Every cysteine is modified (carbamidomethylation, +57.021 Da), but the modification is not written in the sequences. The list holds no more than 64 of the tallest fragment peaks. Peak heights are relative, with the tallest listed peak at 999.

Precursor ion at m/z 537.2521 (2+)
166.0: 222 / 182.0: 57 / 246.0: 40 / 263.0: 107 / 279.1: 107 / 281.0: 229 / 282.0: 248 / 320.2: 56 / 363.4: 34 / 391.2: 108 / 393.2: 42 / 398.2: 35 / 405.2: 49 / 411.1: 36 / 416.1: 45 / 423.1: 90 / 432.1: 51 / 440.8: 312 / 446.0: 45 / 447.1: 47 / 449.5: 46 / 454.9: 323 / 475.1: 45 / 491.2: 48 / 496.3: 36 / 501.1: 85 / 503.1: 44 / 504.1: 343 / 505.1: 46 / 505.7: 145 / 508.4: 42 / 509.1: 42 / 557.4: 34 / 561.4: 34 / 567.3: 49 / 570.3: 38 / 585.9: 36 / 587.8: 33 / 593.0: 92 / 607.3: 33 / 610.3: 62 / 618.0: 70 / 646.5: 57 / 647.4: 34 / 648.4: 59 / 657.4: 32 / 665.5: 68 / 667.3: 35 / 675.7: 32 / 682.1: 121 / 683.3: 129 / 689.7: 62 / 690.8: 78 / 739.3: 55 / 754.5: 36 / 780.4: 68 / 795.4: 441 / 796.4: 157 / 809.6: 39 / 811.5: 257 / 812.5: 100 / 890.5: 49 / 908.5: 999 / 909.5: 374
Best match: DM[Oxidation]GAKFEIF (99%)
Mods: oxidation on M2 | Chemical formula: C49H72N10O15S | Calculated mass: 1072.4899 Da | Matched intensity: 52% | Cleavages seen: 5 of 8 | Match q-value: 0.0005 | Protein's organism: Schizosaccharomyces pombe | Observed mass: 1072.490 Da
Fragment matches: y1 (166.0), y2 (279.1), y5 (683.3), y6 (754.5), y7 (811.5), b2 (263.0), b3 (320.2), b4 (391.2), b7 (795.4), b8 (908.5), b8^2 (454.9), b5-H2O (501.1), b6-H2O (648.4), b8-H2O (890.5), b7 isotope (796.4), y7 isotope (812.5), b8 isotope (909.5)

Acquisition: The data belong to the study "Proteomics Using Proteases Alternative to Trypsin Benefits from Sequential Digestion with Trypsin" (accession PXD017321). Source organism: Schizosaccharomyces pombe OY26. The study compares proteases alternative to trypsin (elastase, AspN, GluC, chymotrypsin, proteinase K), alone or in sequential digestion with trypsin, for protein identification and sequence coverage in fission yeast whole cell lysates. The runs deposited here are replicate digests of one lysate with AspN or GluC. Conditions of this sample: strain: oy26; material: whole cell lysate; extract: in-gel digest with AspN. Digestion protease: Asp-N. How were the spectra acquired? On LTQ Orbitrap Elite, using CID. Fragments were measured at unit resolution, so match them within 0.5 m/z.